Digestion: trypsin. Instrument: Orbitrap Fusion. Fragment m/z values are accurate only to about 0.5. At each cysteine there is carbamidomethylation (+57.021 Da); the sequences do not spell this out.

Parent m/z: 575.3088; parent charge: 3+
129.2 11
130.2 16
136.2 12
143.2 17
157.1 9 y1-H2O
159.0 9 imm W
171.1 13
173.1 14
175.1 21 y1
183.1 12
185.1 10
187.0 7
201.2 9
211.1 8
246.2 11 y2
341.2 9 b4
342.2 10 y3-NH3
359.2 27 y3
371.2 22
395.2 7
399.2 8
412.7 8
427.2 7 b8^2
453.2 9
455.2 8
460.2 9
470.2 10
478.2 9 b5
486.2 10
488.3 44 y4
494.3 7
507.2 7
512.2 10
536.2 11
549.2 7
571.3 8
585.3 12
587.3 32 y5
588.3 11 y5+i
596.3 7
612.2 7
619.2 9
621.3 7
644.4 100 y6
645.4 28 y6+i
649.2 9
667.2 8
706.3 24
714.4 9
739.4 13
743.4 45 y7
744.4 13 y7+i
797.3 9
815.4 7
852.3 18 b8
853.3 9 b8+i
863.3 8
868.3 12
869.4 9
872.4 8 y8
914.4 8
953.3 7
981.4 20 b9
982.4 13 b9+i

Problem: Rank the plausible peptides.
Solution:
* IGLGHSTWEVGVEIAR (confidence 0.99)

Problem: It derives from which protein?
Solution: Beta-lactamase-like (Tery_4637, Q10VW5), residues 239 to 254.

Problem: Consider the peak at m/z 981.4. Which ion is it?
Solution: The peak at m/z 981.4 is assigned to b9, which represents the first 9 residues (IGLGHSTWE), charge 1+.